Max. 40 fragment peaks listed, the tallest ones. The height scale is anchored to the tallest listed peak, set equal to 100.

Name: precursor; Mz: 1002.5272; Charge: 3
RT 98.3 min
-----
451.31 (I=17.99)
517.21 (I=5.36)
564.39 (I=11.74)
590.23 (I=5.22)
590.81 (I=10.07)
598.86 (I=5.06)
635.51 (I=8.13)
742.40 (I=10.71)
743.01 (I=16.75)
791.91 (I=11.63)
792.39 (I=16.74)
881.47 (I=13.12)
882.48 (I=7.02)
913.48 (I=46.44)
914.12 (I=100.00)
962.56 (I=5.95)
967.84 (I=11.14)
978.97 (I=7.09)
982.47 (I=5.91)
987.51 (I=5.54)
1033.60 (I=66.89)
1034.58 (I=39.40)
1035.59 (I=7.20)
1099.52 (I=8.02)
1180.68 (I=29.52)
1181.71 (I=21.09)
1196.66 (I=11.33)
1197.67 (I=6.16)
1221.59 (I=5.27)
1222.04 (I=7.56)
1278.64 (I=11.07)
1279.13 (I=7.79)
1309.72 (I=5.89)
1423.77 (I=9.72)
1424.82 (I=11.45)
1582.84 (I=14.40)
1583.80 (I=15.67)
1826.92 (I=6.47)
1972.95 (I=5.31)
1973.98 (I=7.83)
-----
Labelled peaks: 451.31 (y1+), 564.39 (y2+), 635.51 (y3+), 1033.60 (y7+), 517.21 (y7++), 1180.68 (y8+), 590.81 (y8++), 1309.72 (y9+), 1423.77 (y10+), 881.47 (b5+), 982.47 (b6+), 1196.66 (b8+), 598.86 (b8++), 742.40 (b11++), 1582.84 (b12+), 792.39 (b12++), 913.48 (b14++), 1972.95 (b15+), 1222.04 (b20++), 882.48 (b5+ isotope), 1034.58 (y7+ isotope), 1181.71 (y8+ isotope), 1197.67 (b8+ isotope), 1583.80 (b12+ isotope), 1973.98 (b15+ isotope)
Interpretation: [TMTpro]-YENAVTTLTDAVNEFPDDAALK[TMTpro] (good, 90%)
Modified residues: a TMTpro tag on the N-terminus and a TMTpro tag on K22
Elemental formula: C121[13C]14H211N27[15N]4O45
Monoisotopic mass: 3004.5526 Da
Share of listed intensity explained: 64%
Backbone bonds with an ion: 11 of 21
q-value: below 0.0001
Source protein: TPR repeat protein (KY5_0532, A0A291Q1E2)
Location: 102-123
Organism: Streptomyces formicae

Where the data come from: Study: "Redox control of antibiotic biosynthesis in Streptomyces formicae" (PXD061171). Taxon: Streptomyces formicae. The sample: material: whole-cell biomass; medium: SFM agar; time: 5 days growth. Proteins were cut into peptides with trypsin. Instrument used: Orbitrap Eclipse. Fragmentation used: CID. Fragment tolerance: 0.5 m/z.